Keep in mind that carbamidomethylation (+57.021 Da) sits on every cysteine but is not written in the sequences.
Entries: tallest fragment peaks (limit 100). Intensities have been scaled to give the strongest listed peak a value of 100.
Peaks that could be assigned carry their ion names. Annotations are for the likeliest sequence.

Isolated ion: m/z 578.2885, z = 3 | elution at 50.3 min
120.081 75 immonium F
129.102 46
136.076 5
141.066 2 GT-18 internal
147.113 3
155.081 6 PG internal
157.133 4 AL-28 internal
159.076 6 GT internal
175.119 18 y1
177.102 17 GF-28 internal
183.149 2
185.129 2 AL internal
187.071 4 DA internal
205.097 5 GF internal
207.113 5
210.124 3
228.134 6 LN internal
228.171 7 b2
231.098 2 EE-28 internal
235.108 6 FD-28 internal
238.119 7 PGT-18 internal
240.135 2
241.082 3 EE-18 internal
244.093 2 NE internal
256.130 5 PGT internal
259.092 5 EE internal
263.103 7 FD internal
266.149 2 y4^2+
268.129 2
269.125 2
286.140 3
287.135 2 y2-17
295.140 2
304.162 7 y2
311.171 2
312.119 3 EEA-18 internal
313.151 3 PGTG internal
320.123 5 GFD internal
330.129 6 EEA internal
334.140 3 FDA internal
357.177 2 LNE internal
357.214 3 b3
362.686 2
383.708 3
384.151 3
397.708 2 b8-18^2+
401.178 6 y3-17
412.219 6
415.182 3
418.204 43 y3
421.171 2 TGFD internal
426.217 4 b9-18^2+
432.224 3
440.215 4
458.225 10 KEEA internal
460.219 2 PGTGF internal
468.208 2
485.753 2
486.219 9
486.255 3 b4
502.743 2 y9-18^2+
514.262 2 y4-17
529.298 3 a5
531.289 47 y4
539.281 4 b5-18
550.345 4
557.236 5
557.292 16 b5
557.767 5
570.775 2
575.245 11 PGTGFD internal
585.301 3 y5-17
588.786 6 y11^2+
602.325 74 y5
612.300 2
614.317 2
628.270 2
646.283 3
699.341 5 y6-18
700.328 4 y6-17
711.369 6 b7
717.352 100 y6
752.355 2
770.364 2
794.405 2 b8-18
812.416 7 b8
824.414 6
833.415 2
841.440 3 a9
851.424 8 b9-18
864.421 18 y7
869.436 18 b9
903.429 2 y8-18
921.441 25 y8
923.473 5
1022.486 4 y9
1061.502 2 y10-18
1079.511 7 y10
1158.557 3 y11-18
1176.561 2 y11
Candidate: VKEEAPGTGFDALNER, 0.95
PTMs: none
Formula: C74H117N21O27
Calculated mass: 1731.8428 Da
Error: +0.5 ppm
Intensity explained: 81%
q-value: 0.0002
Neutral mass: 1731.844 Da

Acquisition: For digestion, trypsin was used. Spectra from Orbitrap Exploris 480, fragmentation method HCD.